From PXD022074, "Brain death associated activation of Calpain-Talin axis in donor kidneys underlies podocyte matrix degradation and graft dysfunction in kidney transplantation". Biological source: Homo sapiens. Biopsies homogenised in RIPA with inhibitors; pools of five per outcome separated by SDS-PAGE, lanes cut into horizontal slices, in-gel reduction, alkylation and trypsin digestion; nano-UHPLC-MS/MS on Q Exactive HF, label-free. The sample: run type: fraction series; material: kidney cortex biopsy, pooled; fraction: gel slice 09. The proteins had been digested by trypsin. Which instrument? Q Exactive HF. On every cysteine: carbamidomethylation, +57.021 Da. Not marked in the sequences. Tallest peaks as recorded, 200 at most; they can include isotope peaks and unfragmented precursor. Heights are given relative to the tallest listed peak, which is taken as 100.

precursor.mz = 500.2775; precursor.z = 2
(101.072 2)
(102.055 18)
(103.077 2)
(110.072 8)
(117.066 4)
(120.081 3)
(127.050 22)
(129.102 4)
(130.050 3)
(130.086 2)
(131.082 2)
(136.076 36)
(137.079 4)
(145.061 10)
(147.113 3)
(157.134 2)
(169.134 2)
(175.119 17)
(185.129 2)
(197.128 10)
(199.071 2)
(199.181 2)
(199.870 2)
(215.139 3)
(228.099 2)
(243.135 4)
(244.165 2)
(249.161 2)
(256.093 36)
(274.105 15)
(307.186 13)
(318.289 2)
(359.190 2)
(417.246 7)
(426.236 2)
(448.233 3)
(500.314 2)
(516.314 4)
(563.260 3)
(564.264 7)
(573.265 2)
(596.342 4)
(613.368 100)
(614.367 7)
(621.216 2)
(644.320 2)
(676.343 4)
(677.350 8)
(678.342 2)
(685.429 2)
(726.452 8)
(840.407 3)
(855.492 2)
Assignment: GSELPVLER
Reliability: 99%
Runners-up: none in contention
Mods: none
Molecular formula: C43H74N12O15
Calculated mass: 998.5397 Da
Share of listed intensity explained: 69%
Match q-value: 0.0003
Neutral mass: 998.540 Da
Order not fixed by the main ion series: G1-S2, L7-E8
Assigned peaks: 102.055 = immonium E, 117.066 = a(2)+, 127.050 = b(2)-H2O+, 145.061 = b(2)+, 169.134 = int. PV-CO, 175.119 = y(1)+, 197.128 = int. PV, 215.139 = int. EL-CO, 243.135 = int. EL, 256.093 = b(3)-H2O+, 274.105 = b(3)+, 307.186 = y(5)++, 417.246 = y(3)+, 516.314 = y(4)+, 596.342 = y(5)-NH3+, 613.368 = y(5)+, 614.367 = y(5)+ isotope, 726.452 = y(6)+, 855.492 = y(7)+